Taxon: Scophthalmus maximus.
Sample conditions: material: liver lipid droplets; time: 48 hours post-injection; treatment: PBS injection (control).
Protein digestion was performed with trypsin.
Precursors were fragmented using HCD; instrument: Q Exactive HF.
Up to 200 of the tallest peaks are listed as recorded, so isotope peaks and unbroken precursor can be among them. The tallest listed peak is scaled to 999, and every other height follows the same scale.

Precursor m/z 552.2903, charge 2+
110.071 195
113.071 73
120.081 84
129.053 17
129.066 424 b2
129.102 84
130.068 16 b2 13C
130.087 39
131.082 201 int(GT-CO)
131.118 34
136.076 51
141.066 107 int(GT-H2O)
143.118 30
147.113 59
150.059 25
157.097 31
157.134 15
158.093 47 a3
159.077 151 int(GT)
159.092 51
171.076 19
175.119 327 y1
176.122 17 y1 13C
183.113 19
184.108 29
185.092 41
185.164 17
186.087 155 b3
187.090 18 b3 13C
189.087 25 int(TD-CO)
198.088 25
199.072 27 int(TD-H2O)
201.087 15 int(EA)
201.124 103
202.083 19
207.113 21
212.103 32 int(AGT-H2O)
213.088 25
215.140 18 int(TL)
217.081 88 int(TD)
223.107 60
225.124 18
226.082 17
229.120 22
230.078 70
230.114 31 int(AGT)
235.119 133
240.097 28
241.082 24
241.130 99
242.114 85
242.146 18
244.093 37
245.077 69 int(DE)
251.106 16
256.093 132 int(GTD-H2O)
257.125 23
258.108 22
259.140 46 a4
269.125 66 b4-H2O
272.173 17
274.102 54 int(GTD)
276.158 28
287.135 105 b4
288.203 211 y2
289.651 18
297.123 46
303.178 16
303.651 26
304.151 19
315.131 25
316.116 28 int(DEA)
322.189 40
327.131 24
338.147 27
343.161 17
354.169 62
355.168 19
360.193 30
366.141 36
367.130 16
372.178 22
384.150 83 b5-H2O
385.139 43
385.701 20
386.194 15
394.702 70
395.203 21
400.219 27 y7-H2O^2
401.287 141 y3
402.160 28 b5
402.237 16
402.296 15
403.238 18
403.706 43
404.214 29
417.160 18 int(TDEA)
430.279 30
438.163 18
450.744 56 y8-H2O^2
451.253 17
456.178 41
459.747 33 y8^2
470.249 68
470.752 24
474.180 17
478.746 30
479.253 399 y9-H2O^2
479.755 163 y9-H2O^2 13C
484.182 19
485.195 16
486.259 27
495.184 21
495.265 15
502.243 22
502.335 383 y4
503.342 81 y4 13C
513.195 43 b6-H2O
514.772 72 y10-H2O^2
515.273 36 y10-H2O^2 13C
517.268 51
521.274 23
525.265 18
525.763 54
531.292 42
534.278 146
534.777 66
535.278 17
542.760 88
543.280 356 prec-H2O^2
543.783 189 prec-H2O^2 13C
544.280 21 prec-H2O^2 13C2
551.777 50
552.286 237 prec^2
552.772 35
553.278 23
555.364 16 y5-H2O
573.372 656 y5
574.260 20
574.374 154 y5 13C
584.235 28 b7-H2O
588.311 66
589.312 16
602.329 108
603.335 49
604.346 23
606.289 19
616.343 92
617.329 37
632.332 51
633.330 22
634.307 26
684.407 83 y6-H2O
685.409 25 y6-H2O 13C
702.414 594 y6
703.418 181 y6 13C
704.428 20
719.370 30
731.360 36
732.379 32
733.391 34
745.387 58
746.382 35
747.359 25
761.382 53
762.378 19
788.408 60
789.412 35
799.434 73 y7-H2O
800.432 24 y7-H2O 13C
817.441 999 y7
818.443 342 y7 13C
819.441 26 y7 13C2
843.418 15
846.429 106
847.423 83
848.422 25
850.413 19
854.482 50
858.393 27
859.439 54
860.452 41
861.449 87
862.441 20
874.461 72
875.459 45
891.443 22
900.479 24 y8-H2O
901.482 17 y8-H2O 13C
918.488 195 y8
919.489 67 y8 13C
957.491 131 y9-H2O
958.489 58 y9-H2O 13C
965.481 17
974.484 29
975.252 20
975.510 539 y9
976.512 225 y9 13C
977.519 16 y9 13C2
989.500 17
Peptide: GAGTDEATLIR - 99%
Monoisotopic mass: 1102.5619 Da
Precursor error: +3.8 ppm
Explained intensity: 64%
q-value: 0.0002
Further peaks fit a co-eluting peptide: QDAWAEVQR (2+, m/z 551.77): b2 244.093, y2 303.178, b3 315.131, y4 531.292, y5 602.329, y6 788.408, y7 859.439